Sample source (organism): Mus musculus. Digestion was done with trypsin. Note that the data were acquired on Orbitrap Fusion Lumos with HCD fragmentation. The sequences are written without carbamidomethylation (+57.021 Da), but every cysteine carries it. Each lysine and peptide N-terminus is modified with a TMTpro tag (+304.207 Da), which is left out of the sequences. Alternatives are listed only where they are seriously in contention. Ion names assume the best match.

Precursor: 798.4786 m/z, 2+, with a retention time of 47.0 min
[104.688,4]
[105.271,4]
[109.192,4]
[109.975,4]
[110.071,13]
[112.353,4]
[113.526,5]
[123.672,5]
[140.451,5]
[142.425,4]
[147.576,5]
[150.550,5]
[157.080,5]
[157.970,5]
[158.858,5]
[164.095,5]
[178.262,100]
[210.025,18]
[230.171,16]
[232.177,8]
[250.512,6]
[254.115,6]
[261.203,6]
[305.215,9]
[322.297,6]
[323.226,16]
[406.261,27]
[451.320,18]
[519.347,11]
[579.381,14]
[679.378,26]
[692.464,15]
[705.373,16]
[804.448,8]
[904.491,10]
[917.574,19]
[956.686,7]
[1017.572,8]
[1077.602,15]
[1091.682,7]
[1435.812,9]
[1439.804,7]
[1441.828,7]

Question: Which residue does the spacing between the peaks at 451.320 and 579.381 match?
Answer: The separation is 128.061, consistent with glutamine (Q) at residue mass 128.059.

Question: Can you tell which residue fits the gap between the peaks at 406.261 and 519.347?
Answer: Peak-to-peak difference 113.086; matches leucine or isoleucine (L/I), residue mass 113.084.

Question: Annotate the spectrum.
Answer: 451.320 y1 | 579.381 y2 | 692.464 y3 | 917.574 y5 | 1077.602 y6 | 406.261 b1 | 519.347 b2 | 679.378 b3 | 904.491 b5 | 1017.572 b6 | 305.215 whole tag

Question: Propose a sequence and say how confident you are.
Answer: TICPQLQK, probability 99%

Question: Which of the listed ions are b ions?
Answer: b1, b2, b3, b5 and b6.

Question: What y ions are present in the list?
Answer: y1, y2, y3, y5 and y6.

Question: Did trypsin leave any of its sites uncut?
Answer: No.